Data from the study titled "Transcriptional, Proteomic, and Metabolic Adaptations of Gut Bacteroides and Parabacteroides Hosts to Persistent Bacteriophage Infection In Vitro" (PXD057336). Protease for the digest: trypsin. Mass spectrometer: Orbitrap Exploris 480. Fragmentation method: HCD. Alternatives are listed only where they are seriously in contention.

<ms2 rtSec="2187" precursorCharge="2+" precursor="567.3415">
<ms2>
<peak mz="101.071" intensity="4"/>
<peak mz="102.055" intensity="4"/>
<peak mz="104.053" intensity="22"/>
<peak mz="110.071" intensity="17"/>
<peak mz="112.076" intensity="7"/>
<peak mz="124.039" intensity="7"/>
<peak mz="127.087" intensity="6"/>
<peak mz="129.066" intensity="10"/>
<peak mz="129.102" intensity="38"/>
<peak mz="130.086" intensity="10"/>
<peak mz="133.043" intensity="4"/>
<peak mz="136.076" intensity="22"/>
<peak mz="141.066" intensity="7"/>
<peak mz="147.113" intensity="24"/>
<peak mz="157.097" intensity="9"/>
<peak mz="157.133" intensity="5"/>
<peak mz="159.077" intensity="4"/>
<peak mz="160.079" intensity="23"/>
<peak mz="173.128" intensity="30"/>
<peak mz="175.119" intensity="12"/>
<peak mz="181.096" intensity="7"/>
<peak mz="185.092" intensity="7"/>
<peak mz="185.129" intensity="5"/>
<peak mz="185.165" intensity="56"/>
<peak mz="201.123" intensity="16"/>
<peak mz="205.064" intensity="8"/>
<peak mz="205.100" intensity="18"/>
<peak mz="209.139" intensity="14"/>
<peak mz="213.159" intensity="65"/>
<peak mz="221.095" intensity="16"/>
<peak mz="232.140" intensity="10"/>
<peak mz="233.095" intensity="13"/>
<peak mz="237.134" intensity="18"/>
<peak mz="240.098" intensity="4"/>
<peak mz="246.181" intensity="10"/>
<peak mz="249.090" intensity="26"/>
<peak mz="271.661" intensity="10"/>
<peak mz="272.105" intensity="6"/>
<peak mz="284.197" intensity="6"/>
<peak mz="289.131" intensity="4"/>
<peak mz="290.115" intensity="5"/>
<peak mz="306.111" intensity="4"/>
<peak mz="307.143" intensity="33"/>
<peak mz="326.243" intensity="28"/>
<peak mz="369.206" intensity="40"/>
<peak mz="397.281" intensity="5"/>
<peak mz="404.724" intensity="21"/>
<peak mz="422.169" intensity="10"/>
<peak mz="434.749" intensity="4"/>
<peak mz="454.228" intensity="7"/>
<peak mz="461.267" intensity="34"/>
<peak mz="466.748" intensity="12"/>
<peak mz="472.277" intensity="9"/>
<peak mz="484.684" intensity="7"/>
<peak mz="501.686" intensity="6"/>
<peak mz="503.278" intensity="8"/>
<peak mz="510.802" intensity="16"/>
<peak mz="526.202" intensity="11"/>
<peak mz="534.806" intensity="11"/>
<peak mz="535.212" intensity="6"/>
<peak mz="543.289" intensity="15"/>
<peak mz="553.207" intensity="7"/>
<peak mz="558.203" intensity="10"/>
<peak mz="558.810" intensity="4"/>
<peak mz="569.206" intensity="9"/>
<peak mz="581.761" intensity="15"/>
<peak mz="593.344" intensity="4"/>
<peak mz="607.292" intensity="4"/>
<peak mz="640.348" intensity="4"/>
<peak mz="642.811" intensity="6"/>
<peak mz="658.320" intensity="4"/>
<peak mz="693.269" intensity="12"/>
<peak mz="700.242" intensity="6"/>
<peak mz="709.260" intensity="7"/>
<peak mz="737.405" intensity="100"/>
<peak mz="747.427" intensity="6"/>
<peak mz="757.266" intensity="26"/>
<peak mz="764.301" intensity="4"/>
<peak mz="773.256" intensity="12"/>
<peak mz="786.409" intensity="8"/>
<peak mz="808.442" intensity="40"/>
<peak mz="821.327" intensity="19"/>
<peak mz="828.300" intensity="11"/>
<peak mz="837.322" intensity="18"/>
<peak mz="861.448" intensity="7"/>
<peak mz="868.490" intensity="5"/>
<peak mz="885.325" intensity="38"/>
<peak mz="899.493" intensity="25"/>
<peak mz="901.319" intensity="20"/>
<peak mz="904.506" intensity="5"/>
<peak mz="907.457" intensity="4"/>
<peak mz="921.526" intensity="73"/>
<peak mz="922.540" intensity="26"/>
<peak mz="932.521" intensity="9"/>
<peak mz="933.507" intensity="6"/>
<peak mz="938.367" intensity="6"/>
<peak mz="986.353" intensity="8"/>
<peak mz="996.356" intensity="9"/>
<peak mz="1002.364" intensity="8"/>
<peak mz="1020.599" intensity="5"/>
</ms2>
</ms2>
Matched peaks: 175.119 [y1] | 640.348 [y5] | 737.405 [y6] | 369.206 [y6^2+] | 808.442 [y7] | 404.724 [y7^2+] | 921.526 [y8] | 461.267 [y8^2+] | 1020.599 [y9] | 510.802 [y9^2+] | 213.159 [b2] | 326.243 [b3] | 397.281 [b4] | 904.506 [y8-NH3] | 185.165 [a2] | 284.197 [internal VLA] | 102.055 [Imm-E] | 110.071 [Imm-H]
First choice: IVLAPEHAKR, probability 99%
Modified residues: none
Calculated monoisotopic mass: 1132.6717 Da
Share of listed intensity explained: 36%
Cleavages seen: 6 of 9
Precursor neutral mass: 1132.668 Da
Further peaks fit a co-eluting peptide: M(+15.99)TGAGMM(+15.99)DC(+57.02)K (2+), giving 147.113 [y1] | 249.090 [b2] | 306.111 [b3] | 307.143 [y2] | 422.169 [y3] | 569.206 [y4] | 700.242 [y5] | 757.266 [y6] | 828.300 [y7] | 885.325 [y8]